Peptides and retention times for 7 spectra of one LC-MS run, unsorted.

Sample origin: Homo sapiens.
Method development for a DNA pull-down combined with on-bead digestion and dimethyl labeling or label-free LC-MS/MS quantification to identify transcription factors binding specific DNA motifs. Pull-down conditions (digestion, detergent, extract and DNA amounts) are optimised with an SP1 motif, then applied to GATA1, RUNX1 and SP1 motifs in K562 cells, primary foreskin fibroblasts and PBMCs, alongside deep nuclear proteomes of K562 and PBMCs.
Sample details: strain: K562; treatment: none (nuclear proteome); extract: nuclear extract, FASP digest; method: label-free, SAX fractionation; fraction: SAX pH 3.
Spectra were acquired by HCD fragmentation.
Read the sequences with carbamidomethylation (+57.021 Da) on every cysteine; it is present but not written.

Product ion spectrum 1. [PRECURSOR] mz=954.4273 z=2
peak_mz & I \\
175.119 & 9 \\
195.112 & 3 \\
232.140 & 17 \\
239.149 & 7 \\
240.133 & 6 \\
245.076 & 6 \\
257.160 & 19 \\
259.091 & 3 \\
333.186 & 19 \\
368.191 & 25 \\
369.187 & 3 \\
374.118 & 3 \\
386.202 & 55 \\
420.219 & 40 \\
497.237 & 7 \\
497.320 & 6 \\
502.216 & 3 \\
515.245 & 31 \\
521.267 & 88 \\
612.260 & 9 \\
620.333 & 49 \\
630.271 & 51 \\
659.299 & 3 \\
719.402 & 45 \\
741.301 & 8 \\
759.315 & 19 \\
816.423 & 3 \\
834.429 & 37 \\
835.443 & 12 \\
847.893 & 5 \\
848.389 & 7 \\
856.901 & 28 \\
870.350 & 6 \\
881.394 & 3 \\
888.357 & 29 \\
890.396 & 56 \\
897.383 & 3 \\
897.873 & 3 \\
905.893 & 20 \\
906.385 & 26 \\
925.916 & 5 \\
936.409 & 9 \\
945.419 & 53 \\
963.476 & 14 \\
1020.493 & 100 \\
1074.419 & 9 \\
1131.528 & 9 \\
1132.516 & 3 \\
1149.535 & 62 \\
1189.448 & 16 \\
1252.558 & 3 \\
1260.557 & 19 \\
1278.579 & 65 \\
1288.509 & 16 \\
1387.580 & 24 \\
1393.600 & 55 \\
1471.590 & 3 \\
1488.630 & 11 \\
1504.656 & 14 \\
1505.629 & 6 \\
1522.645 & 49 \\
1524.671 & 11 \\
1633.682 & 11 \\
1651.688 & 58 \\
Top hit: GAKEEDEEGEDVVTSTGR
Match probability: 99%
Identified fragments:
y1 175.119
y2 232.140
y3 333.186
y4 420.219
y5 521.267
y6 620.333
y7 719.402
y8 834.429
y9 963.476
y10 1020.493
y11 1149.535
y12 1278.579
y13 1393.600
y14 1522.645
y15 1651.688
y16++ 890.396
y17++ 925.916
b3 257.160
b4 386.202
b5 515.245
b6 630.271
b7 759.315
b8 888.357
b10 1074.419
b11 1189.448
b12 1288.509
b13 1387.580
b14 1488.630
y8-H2O 816.423
y11-H2O 1131.528
y11-NH3 1132.516
y12-H2O 1260.557
y14-NH3 1505.629
y15-H2O 1633.682
y16-H2O++ 881.394
b3-H2O 239.149
b3-NH3 240.133
b4-H2O 368.191
b5-H2O 497.237
b6-H2O 612.260
b7-H2O 741.301
b8-H2O 870.350
b14-NH3 1471.590
parent-H2O++ 945.419
int(ED) 245.076
int(EE) 259.091
int(EED) 374.118
int(KEED) 502.216
RT: 20.6 min

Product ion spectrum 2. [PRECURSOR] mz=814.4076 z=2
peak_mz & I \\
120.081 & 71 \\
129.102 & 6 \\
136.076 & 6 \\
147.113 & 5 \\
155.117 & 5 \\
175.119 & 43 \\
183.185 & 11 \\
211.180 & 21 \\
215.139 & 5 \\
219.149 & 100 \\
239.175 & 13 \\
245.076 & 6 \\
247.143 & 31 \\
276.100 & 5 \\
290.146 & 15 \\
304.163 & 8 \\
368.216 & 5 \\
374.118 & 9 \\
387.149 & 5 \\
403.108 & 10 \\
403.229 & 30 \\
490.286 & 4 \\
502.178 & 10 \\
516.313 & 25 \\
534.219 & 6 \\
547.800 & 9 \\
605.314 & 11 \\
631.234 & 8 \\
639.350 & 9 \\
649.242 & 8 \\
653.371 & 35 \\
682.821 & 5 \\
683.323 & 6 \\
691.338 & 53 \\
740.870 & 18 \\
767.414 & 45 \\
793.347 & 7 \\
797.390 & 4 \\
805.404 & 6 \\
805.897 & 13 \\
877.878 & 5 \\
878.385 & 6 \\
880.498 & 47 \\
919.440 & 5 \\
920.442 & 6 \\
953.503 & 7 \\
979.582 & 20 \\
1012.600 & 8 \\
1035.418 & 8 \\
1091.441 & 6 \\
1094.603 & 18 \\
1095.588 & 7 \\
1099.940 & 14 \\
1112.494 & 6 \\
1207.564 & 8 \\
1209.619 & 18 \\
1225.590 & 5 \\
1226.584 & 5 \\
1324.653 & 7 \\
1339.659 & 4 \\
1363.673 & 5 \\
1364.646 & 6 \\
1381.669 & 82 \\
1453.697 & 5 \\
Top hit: FVGDDDVLNHILDR
Match probability: 99%
Identified fragments:
y1 175.119
y2 290.146
y3 403.229
y4 516.313
y5 653.371
y6 767.414
y7 880.498
y8++ 490.286
y9 1094.603
y9++ 547.800
y10 1209.619
y10++ 605.314
y11 1324.653
y12 1381.669
y12++ 691.338
y13++ 740.870
b2 247.143
b3 304.163
b5 534.219
b6 649.242
b10 1112.494
b11 1225.590
b13 1453.697
y12-NH3 1364.646
y12-NH3++ 682.821
b6-H2O 631.234
b11-H2O 1207.564
a2 219.149
parent-H2O++ 805.404
parent-NH3++ 805.897
int(VGDD) 387.149
int(GDDD) 403.108
imm. F 120.081
y12-NH3++ M+1 683.323
b11 M+1 1226.584
RT: 127.5 min

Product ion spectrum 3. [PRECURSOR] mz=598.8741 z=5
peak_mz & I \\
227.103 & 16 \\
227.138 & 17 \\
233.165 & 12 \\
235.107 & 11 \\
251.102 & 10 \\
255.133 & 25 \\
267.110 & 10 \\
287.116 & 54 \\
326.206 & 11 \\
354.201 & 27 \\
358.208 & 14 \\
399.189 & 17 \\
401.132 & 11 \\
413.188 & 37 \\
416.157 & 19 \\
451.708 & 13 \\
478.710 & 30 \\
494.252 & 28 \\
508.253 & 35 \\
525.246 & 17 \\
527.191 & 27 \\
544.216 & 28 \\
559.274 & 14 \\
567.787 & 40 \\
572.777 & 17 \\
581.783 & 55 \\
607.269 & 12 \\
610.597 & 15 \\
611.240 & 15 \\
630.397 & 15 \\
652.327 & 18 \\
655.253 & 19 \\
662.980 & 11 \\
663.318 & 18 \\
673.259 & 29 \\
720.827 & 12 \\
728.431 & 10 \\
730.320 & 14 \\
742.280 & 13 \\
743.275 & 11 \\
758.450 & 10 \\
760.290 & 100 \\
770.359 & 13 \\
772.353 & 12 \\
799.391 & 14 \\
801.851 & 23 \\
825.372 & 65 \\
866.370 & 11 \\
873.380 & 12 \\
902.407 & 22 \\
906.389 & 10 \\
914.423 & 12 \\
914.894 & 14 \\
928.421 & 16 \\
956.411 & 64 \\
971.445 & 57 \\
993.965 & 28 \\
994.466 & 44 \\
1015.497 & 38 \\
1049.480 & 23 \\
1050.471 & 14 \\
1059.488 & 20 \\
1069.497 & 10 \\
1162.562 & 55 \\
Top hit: KEKEEEELFPESERPEMLSEQEHM
Match probability: 99%
Identified fragments:
y2 287.116
y3 416.157
y4 544.216
y5 673.259
y6 760.290
y7 873.380
y13++ 801.851
y14++ 866.370
y15++ 914.894
b7 902.407
b7++ 451.708
b8 1015.497
b8++ 508.253
b9 1162.562
b9++ 581.783
b16++ 993.965
b16+++ 662.980
b17++ 1059.488
y4-NH3 527.191
y5-H2O 655.253
y6-H2O 742.280
y15-NH3++ 906.389
b9-H2O++ 572.777
b17-H2O++ 1050.471
int(PE) 227.103
int(EH) 267.110
b16+++ M+1 663.318
b16++ M+1 994.466
RT: 73.1 min

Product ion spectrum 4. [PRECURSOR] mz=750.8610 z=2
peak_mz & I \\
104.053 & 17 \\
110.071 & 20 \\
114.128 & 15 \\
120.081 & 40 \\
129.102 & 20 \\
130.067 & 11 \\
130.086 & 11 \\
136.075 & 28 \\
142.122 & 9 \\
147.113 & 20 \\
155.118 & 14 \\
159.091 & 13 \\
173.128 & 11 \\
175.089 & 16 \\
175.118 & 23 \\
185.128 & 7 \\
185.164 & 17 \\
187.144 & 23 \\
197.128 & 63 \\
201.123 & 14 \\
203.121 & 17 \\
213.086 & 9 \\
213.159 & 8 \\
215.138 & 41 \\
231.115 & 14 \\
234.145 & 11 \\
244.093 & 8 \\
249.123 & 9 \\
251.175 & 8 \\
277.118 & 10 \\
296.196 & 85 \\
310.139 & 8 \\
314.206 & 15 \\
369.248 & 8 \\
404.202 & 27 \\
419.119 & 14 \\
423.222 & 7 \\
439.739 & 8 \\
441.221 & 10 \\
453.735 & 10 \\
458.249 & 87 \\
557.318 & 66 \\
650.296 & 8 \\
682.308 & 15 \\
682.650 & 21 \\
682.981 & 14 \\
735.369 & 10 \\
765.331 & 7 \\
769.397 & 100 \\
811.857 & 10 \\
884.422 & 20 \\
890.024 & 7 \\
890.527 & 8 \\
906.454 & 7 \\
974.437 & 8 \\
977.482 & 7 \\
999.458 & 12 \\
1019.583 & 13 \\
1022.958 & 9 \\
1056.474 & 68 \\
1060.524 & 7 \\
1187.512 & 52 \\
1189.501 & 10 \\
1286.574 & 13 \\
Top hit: LTVMGDDPDVPWR
Match probability: 99%
Identified fragments:
y1 175.118
y3 458.249
y4 557.318
y6 769.397
y7 884.422
y8 999.458
y9 1056.474
y10 1187.512
y11 1286.574
b2 215.138
b3 314.206
y3-NH3 441.221
b2-H2O 197.128
b3-H2O 296.196
a2 187.144
int(TV-CO) 173.128
int(TV) 201.123
int(VM-CO) 203.121
int(DP) 213.086
int(VM) 231.115
int(MGDD) 419.119
imm. M 104.053
imm. W 159.091
RT: 105.0 min

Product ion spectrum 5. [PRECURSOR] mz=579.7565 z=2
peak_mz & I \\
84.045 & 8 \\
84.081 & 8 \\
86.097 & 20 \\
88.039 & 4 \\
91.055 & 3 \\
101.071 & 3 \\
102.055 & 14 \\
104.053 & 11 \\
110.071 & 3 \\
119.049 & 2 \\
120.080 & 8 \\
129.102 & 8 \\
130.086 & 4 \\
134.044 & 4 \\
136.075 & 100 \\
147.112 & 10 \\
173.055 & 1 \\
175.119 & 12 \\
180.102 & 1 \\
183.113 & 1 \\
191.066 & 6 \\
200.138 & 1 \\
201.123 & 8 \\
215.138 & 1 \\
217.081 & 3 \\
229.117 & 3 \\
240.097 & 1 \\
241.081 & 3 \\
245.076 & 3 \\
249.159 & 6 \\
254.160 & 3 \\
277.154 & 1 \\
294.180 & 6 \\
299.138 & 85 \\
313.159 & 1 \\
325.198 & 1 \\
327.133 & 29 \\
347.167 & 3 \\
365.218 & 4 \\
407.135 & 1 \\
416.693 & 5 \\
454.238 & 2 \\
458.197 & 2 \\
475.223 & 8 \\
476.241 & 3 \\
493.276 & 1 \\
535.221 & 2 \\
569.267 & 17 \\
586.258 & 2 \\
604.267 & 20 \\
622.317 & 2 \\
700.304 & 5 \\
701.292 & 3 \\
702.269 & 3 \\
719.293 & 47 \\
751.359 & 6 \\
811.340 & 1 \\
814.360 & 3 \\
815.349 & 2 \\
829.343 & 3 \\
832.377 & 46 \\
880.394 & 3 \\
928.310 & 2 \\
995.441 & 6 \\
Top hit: YYLN(deam)EQGDR
Match probability: 99%
Identified fragments:
y1 175.119
y3 347.167
y4 475.223
y5 604.267
y6 719.293
y7 832.377
y7++ 416.693
y8 995.441
b2 327.133
y4-NH3 458.197
y5-H2O 586.258
y6-NH3 702.269
y7-H2O 814.360
y7-NH3 815.349
a2 299.138
int(GD) 173.055
int(LN(deam)-CO) 201.123
int(N(deam)E-CO) 217.081
int(LN(deam)) 229.117
int(N(deam)E) 245.076
int(YL-CO) 249.159
int(YL) 277.154
imm. E-H2O 84.045
imm. L/I 86.097
imm. D 88.039
imm. Q 101.071
imm. E 102.055
imm. Y 136.075
RT: 23.9 min

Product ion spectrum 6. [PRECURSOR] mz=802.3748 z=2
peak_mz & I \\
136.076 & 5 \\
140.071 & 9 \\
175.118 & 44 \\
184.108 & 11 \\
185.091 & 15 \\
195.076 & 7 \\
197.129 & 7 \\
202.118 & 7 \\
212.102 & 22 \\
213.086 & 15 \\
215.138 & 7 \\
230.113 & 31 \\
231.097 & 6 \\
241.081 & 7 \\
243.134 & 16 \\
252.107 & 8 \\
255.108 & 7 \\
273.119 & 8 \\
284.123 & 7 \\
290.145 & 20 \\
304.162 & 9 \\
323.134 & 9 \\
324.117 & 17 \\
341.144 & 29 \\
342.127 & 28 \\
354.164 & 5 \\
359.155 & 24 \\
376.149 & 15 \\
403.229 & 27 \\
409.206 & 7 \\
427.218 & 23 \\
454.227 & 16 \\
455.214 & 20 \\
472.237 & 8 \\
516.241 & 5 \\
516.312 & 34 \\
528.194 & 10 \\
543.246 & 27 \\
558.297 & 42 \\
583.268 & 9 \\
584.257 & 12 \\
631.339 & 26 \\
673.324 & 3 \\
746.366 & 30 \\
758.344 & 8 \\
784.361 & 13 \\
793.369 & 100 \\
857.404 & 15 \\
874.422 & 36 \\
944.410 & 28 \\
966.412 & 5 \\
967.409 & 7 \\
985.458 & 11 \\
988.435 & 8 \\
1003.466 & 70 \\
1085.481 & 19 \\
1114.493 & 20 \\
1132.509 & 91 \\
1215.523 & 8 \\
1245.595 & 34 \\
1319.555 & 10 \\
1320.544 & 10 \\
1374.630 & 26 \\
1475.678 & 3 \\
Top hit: QTEIEEQDDILDR
Match probability: 99%
Identified fragments:
y1 175.118
y2 290.145
y3 403.229
y4 516.312
y5 631.339
y6 746.366
y7 874.422
y8 1003.466
y9 1132.509
y10 1245.595
y11 1374.630
y12 1475.678
b2 230.113
b3 359.155
b4 472.237
y2-NH3 273.119
y7-NH3 857.404
y8-H2O 985.458
y9-H2O 1114.493
b2-H2O 212.102
b2-NH3 213.086
b3-H2O 341.144
b3-NH3 342.127
b4-H2O 454.227
b4-NH3 455.214
b5-H2O 583.268
b5-NH3 584.257
a2 202.118
parent-H2O++ 793.369
int(EI-CO) 215.138
int(TE) 231.097
int(EI) 243.134
RT: 52.7 min

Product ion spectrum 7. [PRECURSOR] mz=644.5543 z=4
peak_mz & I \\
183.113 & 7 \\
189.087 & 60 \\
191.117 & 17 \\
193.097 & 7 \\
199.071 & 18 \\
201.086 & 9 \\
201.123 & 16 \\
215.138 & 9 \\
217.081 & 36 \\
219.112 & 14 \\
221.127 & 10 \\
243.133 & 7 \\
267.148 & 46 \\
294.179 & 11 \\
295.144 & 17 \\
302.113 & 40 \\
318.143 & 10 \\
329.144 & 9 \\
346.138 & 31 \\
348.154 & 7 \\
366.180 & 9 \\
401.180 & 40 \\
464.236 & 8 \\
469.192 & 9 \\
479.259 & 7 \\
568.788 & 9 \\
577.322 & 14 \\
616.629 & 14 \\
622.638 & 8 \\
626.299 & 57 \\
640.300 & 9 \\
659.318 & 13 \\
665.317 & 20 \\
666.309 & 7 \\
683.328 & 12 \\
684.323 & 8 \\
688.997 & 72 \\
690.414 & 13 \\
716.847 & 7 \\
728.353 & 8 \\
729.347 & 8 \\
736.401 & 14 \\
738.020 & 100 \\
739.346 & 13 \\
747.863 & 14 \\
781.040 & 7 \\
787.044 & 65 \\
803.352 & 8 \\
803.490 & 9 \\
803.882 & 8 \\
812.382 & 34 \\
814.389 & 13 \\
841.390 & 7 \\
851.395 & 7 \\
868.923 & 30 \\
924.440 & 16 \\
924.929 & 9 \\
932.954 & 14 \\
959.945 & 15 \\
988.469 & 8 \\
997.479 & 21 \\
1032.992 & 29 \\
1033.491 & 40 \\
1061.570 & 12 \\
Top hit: DTFFAEQIEKDDREDKENAFK
Match probability: 99%
Identified fragments:
y2 294.179
y3++ 183.113
y4 479.259
y6 736.401
y9++ 568.788
y10++ 626.299
y12++ 747.863
y13++ 812.382
y14++ 868.923
y15++ 932.954
y16++ 997.479
y16+++ 665.317
y17++ 1032.992
y17+++ 688.997
y18+++ 738.020
y19+++ 787.044
b2 217.081
y12-NH3++ 739.346
y15-NH3++ 924.440
y16-H2O++ 988.469
b2-H2O 199.071
b3-H2O 346.138
a2 189.087
parent-NH3++++ 640.300
int(FA-CO) 191.117
int(AE) 201.086
int(IE-CO) 215.138
int(FA) 219.112
int(IE) 243.133
int(FF-CO) 267.148
int(FF) 295.144
int(AEQ) 329.144
int(FAE) 348.154
int(FFA) 366.180
y17++ M+1 1033.491
RT: 69.7 min